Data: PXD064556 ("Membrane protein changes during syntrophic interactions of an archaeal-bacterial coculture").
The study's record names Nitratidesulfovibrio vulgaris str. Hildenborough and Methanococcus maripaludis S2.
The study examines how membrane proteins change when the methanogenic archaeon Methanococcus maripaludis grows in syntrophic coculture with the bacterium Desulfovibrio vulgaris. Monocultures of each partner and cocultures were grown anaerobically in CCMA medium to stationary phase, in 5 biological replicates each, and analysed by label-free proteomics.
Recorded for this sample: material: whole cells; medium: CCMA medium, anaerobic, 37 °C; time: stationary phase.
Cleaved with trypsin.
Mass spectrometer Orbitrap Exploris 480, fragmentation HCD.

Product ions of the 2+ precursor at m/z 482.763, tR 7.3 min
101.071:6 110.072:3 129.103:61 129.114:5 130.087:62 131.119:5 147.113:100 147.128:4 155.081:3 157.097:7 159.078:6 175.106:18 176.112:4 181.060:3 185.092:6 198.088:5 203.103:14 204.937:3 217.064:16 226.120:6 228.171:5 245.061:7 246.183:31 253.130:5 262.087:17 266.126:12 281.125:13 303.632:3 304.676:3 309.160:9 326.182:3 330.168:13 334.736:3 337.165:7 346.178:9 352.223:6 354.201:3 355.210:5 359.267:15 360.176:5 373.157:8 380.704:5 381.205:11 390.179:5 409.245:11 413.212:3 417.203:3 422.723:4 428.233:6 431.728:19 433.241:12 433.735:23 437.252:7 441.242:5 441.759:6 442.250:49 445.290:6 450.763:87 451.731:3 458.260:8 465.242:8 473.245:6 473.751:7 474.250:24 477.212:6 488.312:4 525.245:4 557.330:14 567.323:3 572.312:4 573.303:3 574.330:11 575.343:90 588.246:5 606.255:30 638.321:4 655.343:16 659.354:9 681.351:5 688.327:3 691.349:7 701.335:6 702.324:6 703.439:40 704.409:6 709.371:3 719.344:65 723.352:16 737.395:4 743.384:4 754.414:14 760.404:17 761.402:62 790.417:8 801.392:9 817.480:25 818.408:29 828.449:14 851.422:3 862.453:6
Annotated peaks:
y(1)+ 147.113
y(2)+ 246.183
y(3)+ 359.267
y(4)+ 488.312
y(5)+ 575.343
y(6)+ 703.439
y(6)++ 352.223
y(7)+ 817.480
y(7)++ 409.245
b(2)+ 262.087
b(3)+ 390.179
b(4)+ 477.212
b(5)+ 606.255
b(5)++ 303.632
b(6)+ 719.344
b(6)++ 360.176
b(7)+ 818.408
y(1)-H2O+ 129.103
y(1)-NH3+ 130.087
y(2)-H2O+ 228.171
y(5)-H2O+ 557.330
b(2)-CH4SO+ 198.088
b(2)-NH3+ 245.061
b(3)-CH4SO+ 326.182
b(3)-NH3+ 373.157
b(5)-H2O+ 588.246
b(6)-CH4SO+ 655.343
b(6)-H2O+ 701.335
b(7)-CH4SO+ 754.414
b(7)-NH3+ 801.392
a(6)+ 691.349
a(7)+ 790.417
prec-CH4SO++ 450.763
prec-H2O++ 473.751
prec-NH3++ 474.250
internal-SEL 330.168
internal-KSEL 458.260
Suggested sequence: M[Oxidation]NKSELVK (confidence 0.99)
PTMs: oxidation on M1 | Chemical formula: C40H73N11O14S | Calculated monoisotopic mass: 963.5059 Da | Matched intensity: 61% | Backbone bonds with an ion: 7 of 7 | Organism: Nitratidesulfovibrio vulgaris | Observed mass: 963.511 Da